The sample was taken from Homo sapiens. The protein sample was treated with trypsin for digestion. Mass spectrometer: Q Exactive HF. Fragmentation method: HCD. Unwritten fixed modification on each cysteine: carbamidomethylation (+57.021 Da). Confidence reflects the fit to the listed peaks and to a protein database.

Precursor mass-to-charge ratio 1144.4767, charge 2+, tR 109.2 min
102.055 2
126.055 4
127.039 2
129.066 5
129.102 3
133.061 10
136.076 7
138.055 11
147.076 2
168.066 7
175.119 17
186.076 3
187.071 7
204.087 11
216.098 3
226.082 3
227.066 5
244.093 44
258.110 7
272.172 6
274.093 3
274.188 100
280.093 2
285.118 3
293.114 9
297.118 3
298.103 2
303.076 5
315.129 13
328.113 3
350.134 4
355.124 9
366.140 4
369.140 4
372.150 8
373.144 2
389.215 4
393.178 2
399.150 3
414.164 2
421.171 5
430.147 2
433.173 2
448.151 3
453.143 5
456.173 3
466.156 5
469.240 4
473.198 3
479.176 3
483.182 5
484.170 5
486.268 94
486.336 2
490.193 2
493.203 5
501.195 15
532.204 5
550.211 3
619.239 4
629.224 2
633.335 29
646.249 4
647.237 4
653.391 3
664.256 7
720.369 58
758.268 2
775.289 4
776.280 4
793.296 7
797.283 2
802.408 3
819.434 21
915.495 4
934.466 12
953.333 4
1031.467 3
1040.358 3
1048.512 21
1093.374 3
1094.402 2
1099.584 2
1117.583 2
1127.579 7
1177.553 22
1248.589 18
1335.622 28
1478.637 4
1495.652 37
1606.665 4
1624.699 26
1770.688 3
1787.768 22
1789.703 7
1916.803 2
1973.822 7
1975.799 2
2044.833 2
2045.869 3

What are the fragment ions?
102.055 (imm. E), 129.066 (int(AG)), 136.076 (imm. Y), 175.119 (y1+), 187.071 (int(GE)), 216.098 (a2+), 226.082 (b2-H2O+), 227.066 (b2-NH3+), 244.093 (b2+), 258.110 (int(AGE)), 274.188 (y2+), 293.114 (int(EY)), 297.118 (b3-H2O+), 298.103 (b3-NH3+), 315.129 (b3+), 350.134 (int(GEY)), 355.124 (b4-NH3+), 372.150 (b4+), 389.215 (y3+), 421.171 (int(AGEY)), 448.151 (int(ECSA)), 453.143 (int(YEC)), 469.240 (y4-NH3+), 473.198 (a5+), 479.176 (int(GEYE)), 483.182 (b5-H2O+), 484.170 (b5-NH3+), 486.268 (y4+), 501.195 (b5+), 633.335 (y5+), 646.249 (b6-H2O+), 647.237 (b6-NH3+), 664.256 (b6+), 720.369 (y6+), 775.289 (b7-H2O+), 776.280 (b7-NH3+), 793.296 (b7+), 802.408 (y7-NH3+), 819.434 (y7+), 934.466 (y8+), 953.333 (b8+), 1040.358 (b9+), 1048.512 (y9+), 1177.553 (y10+), 1248.589 (y11+), 1335.622 (y12+), 1478.637 (y13-NH3+), 1495.652 (y13+), 1606.665 (y14-H2O+), 1624.699 (y14+), 1787.768 (y15+), 1916.803 (y16+), 1973.822 (y17+)

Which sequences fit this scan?
DQAGEYECSAENDVSFPDVR (near certain)

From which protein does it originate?
Neuronal growth regulator 1 (NEGR1, Q7Z3B1), residues 196 to 215.

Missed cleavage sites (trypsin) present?
Zero.

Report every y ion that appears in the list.
y1, y2, y3, y4, y5, y6, y7, y8, y9, y10, y11, y12, y13, y14, y15, y16 and y17.